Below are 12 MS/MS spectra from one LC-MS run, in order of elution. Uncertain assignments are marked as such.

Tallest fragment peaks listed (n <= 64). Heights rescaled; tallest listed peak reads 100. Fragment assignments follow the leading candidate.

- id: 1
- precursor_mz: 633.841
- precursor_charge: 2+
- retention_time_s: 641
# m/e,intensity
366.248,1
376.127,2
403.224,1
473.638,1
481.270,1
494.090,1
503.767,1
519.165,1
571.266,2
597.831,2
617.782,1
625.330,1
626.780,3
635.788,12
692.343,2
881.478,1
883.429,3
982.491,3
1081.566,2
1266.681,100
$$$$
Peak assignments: y5 (403.224), y9 (883.429), y10 +V (982.491), y11 +V (1081.566), b9(2+) (503.767), b3-H2O (366.248), b4-H2O (481.270), p-NH3(2+) (625.330), p (1266.681)
Rank 1: K(cam)VVDEVHAAGGK (confidence 0.35) / none of these (confidence 0.65)

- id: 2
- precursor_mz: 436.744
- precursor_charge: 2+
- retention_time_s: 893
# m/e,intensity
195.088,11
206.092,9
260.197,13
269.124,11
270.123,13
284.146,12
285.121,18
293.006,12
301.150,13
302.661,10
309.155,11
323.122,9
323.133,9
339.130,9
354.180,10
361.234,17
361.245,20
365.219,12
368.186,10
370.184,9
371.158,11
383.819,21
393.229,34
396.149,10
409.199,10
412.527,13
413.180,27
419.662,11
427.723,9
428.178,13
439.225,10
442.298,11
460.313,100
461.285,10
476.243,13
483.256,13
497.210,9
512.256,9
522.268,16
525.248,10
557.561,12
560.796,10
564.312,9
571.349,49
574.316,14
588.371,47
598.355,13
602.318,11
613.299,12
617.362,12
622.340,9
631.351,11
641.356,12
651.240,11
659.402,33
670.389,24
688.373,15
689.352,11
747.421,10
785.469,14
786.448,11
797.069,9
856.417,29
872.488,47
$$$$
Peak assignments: y2 +LK (260.197), y3 +T (361.245), y4 +V (460.313), y5 +Q (588.371), y6 +A (659.402), y8(2+) +GS(-h2o) (393.229), b4 (285.121), b5 +Q (413.180), b6 +V (512.256), b7 +T (613.299), y4-H2O (442.298), y5-NH3 (571.349), b5-NH3 (396.149), p (872.488), internal S(-h2o)AQ (269.124)
Rank 1: SGS(-h2o)AQVTLK (confidence 0.60) / S(-h2o)GSAQVTLK (confidence 0.30)
Too few site-determining ions to place the modification firmly.
From protein: Periplasmic multidrug efflux lipoprotein (CCNA_00851, A0A0H3C5Q7)

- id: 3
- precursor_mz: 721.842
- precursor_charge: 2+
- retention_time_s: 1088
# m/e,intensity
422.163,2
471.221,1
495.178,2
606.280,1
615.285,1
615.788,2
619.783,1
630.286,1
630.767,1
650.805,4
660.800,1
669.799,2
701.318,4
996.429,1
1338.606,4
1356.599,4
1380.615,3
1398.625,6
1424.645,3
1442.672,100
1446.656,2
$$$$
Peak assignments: y13(2+) (615.285), y14(2+) +A (650.805), b5 (422.163), b11 (996.429), y13-H2O(2+) (606.280), p (1442.672), y13(2+) 13C (615.788)
Rank 1: AAAADASTVTDAASAK plus a sodium ion in place of a proton (+21.982 Da), site not determined (confidence 0.40) / none of these (confidence 0.60)

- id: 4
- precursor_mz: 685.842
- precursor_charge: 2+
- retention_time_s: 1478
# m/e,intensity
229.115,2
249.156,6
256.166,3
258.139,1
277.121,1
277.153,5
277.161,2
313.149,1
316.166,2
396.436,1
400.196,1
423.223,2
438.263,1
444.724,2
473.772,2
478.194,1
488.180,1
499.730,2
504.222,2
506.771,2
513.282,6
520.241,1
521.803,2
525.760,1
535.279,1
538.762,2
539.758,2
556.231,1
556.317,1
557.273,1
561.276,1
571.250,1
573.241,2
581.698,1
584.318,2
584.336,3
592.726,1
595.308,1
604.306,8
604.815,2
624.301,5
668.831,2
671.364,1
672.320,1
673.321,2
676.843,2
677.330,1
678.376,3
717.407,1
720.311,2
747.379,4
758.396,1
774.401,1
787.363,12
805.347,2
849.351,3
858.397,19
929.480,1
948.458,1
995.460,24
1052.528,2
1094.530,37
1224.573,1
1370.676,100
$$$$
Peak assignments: y3 +FEK (423.223), y5 +SN (624.301), y6 +Y (787.363), y7 +A (858.397), y8 +H (995.460), y9 +V (1094.530), y10(2+) +I (604.306), b2 +YI (277.153), b4 +VH (513.282), b5 +A (584.318), b6 +Y (747.379), b8 +SN (948.458), b10 +FE (1224.573), y4-NH3 (520.241), y9-H2O(2+) (538.762), y10-H2O(2+) (595.308), b9-NH3(2+) (539.758), a2 (249.156), p-H2O(2+) (676.843), p-NH3(2+) (677.330), p (1370.676), internal SNFE (478.194)
Rank 1: YIVHAYSNFEK (confidence 0.99)
Share of listed intensity explained: 78%
From protein: Transcription termination/antitermination protein NusG (nusG, A0A0H3CCY8)
Specificity: one end was not made by the enzyme
Order taken from the database: S7-N8, F9-E10

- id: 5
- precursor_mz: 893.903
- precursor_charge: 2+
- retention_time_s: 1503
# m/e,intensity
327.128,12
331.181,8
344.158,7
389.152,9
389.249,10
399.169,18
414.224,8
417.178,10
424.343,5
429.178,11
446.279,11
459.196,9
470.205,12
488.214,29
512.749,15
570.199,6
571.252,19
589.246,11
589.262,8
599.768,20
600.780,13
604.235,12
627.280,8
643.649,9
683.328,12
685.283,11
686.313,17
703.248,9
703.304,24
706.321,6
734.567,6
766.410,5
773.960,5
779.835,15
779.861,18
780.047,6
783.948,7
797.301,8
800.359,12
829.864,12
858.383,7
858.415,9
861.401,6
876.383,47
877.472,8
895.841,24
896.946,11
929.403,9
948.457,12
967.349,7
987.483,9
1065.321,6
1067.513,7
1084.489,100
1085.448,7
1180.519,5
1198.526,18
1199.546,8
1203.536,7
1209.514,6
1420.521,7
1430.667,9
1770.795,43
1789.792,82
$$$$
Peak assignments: y3 +TIR (389.249), y8 (858.383), y10 +PE (1084.489), y11 +N (1198.526), y11(2+) (599.768), y15(2+) (779.835), b4 (417.178), b5 +A (488.214), b6 +T (589.262), b7 +N (703.304), b8 +P (800.359), b9 +E (929.403), y11-H2O (1180.519), b4-H2O (399.169), b5-H2O (470.205), b6-H2O (571.252)
Rank 1: EVMGATNPEN(-nh3)ADEGTIR (confidence 0.70) / none of these (confidence 0.30)

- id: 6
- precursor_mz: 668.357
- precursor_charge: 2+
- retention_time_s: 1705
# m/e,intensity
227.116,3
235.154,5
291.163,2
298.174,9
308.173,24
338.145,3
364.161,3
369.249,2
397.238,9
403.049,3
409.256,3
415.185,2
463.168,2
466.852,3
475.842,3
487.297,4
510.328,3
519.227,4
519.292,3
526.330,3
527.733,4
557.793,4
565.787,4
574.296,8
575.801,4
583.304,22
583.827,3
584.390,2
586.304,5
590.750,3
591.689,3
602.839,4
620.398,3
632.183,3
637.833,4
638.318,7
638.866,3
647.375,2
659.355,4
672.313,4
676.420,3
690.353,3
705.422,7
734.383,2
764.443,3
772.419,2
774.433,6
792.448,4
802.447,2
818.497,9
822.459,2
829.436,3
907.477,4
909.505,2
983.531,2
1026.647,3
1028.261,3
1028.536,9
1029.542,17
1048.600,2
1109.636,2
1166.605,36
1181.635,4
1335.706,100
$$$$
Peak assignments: nothing assigned
Rank 1: none found

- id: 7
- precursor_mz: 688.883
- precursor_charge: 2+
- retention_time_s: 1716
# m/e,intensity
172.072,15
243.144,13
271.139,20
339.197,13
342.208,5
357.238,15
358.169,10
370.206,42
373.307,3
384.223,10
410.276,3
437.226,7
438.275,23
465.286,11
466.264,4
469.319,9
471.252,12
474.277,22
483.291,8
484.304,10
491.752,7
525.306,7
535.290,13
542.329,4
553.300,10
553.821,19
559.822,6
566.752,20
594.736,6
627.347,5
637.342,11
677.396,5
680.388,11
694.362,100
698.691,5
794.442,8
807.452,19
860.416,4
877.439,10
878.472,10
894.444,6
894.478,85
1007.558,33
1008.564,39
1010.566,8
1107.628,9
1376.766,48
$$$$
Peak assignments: y3 +NK(cam)R (474.277), y4 +Y (637.342), y5 +G (694.362), y6 +L (807.452), y7 +S (894.478), y8 +L (1007.558), y9(2+) +V (553.821), b2 +GN (172.072), b3 +V (271.139), b4 +V (370.206), b5 +L (483.291), b5-H2O (465.286), b5-NH3 (466.264), b6-NH3 (553.300), a3 (243.144), p (1376.766), y8 13C (1008.564)
Rank 1: GNVVLSLGYNK(cam)R (confidence 0.70) / none of these (confidence 0.30)

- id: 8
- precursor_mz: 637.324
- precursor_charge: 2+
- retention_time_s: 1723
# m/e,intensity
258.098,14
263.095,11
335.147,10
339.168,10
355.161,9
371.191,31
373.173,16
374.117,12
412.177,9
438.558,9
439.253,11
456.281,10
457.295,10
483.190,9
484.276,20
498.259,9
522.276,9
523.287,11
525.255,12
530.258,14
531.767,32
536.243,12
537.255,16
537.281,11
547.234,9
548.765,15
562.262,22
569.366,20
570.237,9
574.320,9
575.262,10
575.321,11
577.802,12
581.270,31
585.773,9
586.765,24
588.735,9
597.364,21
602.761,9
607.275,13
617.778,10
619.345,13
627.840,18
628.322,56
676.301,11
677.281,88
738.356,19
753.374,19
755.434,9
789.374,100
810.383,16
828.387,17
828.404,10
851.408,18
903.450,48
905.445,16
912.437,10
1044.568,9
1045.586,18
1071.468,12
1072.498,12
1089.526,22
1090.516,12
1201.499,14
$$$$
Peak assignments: y5 (562.262), y6 +D (677.281), y8 +LL (903.450), y10 +GE (1089.526), b4 (371.191), b5 +L (484.276), b6 +L (597.364), y10-NH3 (1072.498), a5 (456.281), a6 (569.366), p-H2O(2+) (628.322)
Rank 1: LAGELLDASNN(deam)R (confidence 0.45) / LAGELLDASN(deam)NR (confidence 0.15) / none of these (confidence 0.40)
Too few site-determining ions to place the modification firmly.

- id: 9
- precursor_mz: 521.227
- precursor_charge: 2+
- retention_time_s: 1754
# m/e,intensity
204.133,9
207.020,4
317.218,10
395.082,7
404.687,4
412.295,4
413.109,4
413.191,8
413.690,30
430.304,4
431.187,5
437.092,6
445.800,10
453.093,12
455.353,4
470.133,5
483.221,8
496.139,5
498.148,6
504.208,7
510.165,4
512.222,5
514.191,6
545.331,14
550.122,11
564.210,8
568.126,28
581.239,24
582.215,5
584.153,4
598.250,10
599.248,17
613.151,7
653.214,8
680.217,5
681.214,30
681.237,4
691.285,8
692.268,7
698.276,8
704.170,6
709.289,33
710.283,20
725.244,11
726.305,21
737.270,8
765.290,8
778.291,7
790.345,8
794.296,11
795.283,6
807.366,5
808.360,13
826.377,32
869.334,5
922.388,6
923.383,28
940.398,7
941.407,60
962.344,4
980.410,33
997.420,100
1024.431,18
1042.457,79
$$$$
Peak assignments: y2 +GK (204.133), y3 +I (317.218), y4 +I (430.304), y5 +D(fe) (598.250), y6 +Q (726.305), y7(2+) +V (413.191), y8 +D (940.398), b6 (725.244), y4-H2O (412.295), y6-NH3 (709.289), y7-H2O (807.366), y7-NH3 (808.360), y8-H2O (922.388), y8-NH3 (923.383), p-H2O(2+) (512.222)
Rank 1: TDVQDIIGK + an iron(III) ion in place of three protons (+52.911 Da) (site open) (confidence 0.40) / none of these (confidence 0.60)

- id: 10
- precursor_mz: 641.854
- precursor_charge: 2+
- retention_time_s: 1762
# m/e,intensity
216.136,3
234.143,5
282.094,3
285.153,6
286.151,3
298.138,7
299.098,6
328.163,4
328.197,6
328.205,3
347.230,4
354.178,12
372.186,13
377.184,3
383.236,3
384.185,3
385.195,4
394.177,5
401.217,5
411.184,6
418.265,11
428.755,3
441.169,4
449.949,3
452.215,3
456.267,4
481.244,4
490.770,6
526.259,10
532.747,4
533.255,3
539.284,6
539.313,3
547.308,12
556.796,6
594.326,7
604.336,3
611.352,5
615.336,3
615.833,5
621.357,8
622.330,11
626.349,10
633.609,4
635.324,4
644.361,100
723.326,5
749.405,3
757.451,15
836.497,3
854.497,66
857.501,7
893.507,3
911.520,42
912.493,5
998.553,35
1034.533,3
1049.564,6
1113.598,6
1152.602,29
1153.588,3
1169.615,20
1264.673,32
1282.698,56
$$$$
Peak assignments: y2 +SK (234.143), y3 +I (347.230), y4 +A (418.265), y5 +E (547.308), y6 +P (644.361), y7 +L (757.451), y8 +P (854.497), y9 +G (911.520), y9(2+) (456.267), y10 +S (998.553), y11(2+) +N (556.796), y12 +G (1169.615), b3 +IGN (285.153), b4 +S (372.186), b6 +GP (526.259), b11 (1049.564), y2-H2O (216.136), y6-H2O (626.349), y8-H2O (836.497), y9-H2O (893.507), y10-H2O(2+) (490.770), y12-NH3 (1152.602), b4-H2O (354.178), b7-NH3 (622.330), p (1282.698), internal PEA (298.138), internal PLPEAI (621.357)
Rank 1: IGNSGPLPEAISK (confidence 0.99)
Share of listed intensity explained: 74%
From protein: Aconitate hydratase (acnA, A0A0H3CE29)
Specificity: one end was not made by the enzyme
Order taken from the database: S12-K13

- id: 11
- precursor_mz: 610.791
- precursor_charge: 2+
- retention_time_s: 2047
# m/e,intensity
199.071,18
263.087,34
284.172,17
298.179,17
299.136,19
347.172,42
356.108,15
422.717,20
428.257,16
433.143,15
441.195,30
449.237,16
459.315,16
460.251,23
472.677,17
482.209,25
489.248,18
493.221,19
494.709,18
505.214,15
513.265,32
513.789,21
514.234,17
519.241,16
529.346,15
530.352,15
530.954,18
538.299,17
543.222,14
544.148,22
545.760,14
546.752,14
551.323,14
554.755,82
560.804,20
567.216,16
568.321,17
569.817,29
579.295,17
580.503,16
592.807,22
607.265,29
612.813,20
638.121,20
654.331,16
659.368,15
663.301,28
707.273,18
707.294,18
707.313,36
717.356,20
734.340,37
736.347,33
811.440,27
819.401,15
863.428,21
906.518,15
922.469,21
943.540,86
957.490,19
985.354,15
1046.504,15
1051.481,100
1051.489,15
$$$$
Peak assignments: y2 +DE (263.087), y4 +LE (505.214), y6 +TT (707.313), b6 (513.265), b10 (957.490)
Rank 1: VGDAGLTTLEDE picked at isotope +1 (confidence 0.40) / none of these (confidence 0.60)

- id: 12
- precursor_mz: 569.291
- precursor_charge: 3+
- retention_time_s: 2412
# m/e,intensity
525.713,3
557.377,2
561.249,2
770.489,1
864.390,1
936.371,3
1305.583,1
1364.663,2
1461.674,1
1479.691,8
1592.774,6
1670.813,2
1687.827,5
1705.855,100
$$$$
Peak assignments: y5 (557.377), y7 +NV (770.489), y13 (1364.663), y14 +D (1479.691), y15 +L (1592.774), b9 (936.371), b13 (1305.583), y14-H2O (1461.674), p (1705.855)
Rank 1: LLDQGQAGDNVGVLLR and a potassium ion in place of a proton (+37.956 Da), position not fixed by the fragments (confidence 0.40) / none of these (confidence 0.60)

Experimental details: The sample analysed here came from Caulobacter vibrioides NA1000. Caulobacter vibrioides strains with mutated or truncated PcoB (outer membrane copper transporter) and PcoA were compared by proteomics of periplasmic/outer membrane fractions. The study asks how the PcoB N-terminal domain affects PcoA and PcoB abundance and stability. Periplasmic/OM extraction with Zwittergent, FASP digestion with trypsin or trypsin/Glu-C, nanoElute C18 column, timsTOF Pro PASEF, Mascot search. The sample: strain: NA1000; medium: PYE. The proteins underwent trypsin digestion. Recorded on timsTOF Pro.